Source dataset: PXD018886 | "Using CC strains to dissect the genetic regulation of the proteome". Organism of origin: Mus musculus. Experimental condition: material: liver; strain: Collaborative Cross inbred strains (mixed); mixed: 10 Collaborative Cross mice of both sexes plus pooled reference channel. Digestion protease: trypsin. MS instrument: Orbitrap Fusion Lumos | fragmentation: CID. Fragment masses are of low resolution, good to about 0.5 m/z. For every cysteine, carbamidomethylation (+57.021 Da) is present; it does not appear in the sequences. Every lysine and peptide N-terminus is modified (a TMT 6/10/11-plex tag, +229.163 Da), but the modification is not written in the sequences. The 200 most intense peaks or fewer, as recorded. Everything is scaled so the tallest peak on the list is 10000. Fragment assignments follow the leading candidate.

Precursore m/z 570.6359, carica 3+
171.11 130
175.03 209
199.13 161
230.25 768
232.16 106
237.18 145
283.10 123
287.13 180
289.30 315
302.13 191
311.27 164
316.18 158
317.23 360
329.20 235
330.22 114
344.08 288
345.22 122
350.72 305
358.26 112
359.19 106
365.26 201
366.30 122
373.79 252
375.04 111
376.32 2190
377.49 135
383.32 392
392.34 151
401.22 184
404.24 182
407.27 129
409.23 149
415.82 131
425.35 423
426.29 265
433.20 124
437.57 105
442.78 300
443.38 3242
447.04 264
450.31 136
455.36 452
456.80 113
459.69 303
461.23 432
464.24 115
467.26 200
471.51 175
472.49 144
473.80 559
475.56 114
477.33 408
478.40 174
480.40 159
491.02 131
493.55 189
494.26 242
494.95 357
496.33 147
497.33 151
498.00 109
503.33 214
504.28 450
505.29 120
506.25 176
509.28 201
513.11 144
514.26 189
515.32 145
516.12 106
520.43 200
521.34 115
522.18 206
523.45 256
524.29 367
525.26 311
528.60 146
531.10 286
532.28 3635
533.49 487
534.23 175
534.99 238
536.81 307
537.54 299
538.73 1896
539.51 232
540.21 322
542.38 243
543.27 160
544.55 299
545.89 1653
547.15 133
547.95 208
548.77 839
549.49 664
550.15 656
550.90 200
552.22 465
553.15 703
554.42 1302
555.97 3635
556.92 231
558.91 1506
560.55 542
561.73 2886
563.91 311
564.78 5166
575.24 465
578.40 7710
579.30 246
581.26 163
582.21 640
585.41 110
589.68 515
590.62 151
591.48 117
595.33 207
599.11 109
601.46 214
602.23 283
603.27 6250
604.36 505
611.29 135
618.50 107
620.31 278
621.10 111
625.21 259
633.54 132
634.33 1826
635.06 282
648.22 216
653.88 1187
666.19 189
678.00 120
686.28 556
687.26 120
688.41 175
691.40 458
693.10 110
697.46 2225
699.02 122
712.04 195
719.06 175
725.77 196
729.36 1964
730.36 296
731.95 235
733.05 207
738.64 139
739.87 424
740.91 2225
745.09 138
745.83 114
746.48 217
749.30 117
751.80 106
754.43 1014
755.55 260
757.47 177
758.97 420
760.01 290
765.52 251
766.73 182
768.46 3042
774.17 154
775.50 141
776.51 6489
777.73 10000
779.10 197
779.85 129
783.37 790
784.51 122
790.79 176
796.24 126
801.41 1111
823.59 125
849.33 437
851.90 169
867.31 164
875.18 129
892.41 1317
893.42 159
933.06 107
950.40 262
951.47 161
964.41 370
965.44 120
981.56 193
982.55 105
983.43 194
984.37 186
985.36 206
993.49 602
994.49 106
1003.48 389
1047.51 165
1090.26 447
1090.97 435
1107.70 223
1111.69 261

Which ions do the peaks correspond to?
  175.03 y(1)
  443.38 y(4)
  746.48 y(6)
  1107.70 y(9)
  554.42 y(9)²⁺
  653.88 y(12)²⁺
  697.46 y(13)²⁺
  317.23 b(1)
  461.23 b(3)
  532.28 b(4)
  603.27 b(5)
  801.41 b(7)
  964.41 b(8)
  1111.69 b(9)
  555.97 b(9)²⁺
  634.33 b(10)²⁺
  768.46 b(13)²⁺
  729.36 y(6)-NH3
  892.41 y(7)-NH3
  376.32 a(2)
  564.78 precursor-H2O³⁺
  604.36 b(5) iso1
  730.36 y(6)-NH3 iso1
  893.42 y(7)-NH3 iso1
  965.44 b(8) iso1

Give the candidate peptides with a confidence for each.
SSGAAPTYFRPNGR
ID confidence: high

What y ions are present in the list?
y1, y4, y6, y9, y12 and y13.

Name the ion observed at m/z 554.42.
At m/z 554.42 the ion is y(9)²⁺, which denotes the last 9 residues (PTYFRPNGR), charge 2+.